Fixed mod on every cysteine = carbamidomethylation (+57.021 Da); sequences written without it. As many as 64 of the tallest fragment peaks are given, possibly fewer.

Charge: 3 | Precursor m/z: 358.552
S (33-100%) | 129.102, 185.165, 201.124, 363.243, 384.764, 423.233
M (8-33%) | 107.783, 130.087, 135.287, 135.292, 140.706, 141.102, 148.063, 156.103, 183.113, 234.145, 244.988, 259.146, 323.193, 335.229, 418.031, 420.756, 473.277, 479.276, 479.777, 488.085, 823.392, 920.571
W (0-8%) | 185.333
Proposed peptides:
* VTRLVRDSK - 0.90
Theoretical neutral mass: 1072.6353 Da
Explained intensity: 51%
Cleavages seen: 3 of 8
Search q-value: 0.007
Organism: Mus musculus
Measured neutral mass: 1072.634 Da
Order not shown by the fragments: V1-T2, R3-R6, S8-K9
Ion assignments: 129.102 -> y1-H2O | 130.087 -> y1-NH3 | 183.113 -> b2-H2O | 201.124 -> b2 | 234.145 -> y2 | 363.243 -> b6++ | 420.756 -> b7++ | 479.276 -> y8-NH3++ | 479.777 -> y8-NH3++ isotope

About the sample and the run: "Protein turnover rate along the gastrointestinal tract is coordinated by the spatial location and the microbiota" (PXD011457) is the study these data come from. The sample analysed here came from Mus musculus. The proteins had been digested by trypsin. Fragmentation mode: HCD.